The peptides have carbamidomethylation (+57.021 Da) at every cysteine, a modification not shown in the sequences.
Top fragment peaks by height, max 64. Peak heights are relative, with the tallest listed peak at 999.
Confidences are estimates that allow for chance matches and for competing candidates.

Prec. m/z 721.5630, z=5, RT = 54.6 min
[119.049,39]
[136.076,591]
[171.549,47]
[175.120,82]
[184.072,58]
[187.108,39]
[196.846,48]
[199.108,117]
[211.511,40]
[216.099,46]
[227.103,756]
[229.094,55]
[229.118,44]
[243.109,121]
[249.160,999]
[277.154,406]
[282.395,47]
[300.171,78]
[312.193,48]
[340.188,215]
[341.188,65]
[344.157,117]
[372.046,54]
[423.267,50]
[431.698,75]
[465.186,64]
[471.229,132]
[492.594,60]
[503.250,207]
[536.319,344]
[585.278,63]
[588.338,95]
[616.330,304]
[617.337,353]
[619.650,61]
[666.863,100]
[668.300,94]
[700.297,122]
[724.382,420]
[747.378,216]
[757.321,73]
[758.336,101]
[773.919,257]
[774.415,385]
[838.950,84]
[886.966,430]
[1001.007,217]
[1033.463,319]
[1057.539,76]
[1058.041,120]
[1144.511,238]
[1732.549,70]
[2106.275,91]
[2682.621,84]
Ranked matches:
  YLPEIMNDGLTNQINNPEVDVDITRPDTFIR via the M+1 peak: 90%
Elemental formula: C157H248N42O53S
Protein match: Glypican-6 (GPC6, Q9Y625)
Ion assignments:
- y1, 175.120
- y4, 536.319
- y10²⁺, 617.337
- y11²⁺, 666.863
- y12²⁺, 724.382
- y13²⁺, 773.919
- y15²⁺, 886.966
- y17²⁺, 1001.007
- y18²⁺, 1057.539
- b2, 277.154
- b4, 503.250
- b5, 616.330
- b6, 747.378
- b9, 1033.463
- a2, 249.160
- a5, 588.338
- internal PE-CO, 199.108
- internal TN, 216.099
- internal PE, 227.103
- internal NN, 229.094
- internal EV, 229.118
- internal NQ, 243.109
- internal LPE, 340.188
- internal TNQ, 344.157
- internal PEIM, 471.229
- internal PEIMND, 700.297
- immonium Y, 136.076
- y13²⁺+i, 774.415
- y18²⁺+i, 1058.041

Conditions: The sample originates from Homo sapiens. Proteins were cut into peptides with trypsin. Fragment ions were generated by HCD.